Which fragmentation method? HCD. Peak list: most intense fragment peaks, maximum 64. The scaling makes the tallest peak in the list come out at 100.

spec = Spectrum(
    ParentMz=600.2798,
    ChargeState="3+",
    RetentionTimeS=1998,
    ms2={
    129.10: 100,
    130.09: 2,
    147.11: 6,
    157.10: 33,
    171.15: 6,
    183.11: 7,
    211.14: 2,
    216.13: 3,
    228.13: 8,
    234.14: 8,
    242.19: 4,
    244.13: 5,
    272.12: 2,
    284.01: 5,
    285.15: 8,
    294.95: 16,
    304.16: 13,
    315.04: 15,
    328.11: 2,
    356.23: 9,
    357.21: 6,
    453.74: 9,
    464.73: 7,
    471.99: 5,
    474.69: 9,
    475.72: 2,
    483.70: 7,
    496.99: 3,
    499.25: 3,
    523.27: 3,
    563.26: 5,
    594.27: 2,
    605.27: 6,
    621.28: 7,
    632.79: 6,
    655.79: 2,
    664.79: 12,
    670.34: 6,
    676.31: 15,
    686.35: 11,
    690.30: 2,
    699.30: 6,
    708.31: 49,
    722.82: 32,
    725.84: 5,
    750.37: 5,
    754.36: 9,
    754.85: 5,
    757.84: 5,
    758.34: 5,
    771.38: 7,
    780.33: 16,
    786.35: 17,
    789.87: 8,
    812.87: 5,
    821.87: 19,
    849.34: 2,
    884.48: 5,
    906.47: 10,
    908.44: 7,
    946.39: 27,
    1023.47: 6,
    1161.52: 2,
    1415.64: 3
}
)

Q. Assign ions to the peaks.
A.
* 129.10 = a2
* 708.31 = y13^2+
* 157.10 = b2
* 821.87 = y16^2+
* 786.35 = y15^2+
* 676.31 = y13-64^2+
* 664.79 = y12^2+
* 754.36 = y7-17
* 789.87 = y16-64^2+
* 285.15 = b4
* 228.13 = b3
* 234.14 = y2
* 621.28 = y11^2+
* 908.44 = y8
* 771.38 = y7
* 632.79 = y12-64^2+
* 670.34 = y6
* 699.30 = y13-18^2+
* 147.11 = y1
* 1023.47 = y9
* 725.84 = y14-64^2+
* 758.34 = b9-18
* 812.87 = y16-18^2+
* 244.13 = int. GVS
* 757.84 = y14^2+
* 523.27 = y5
* 216.13 = y2-18
* 655.79 = y12-18^2+
* 130.09 = y1-17
* 594.27 = p-18^3+

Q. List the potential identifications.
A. GVAGVSSAM[Oxidation]DHTFSTTSK
Confidence in the match: very strong

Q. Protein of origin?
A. Reticulon-1 (RTN1, Q16799), residues 81 to 98.

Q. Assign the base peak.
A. m/z 129.10 is identified as a2, representing the first 2 residues (GV), charge 1+, minus CO.

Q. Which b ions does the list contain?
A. b2, b3 and b4.

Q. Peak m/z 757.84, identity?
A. m/z 757.84 is assigned as y14^2+, that is, the last 14 residues (VSSAMDHTFSTTSK), charge 2+.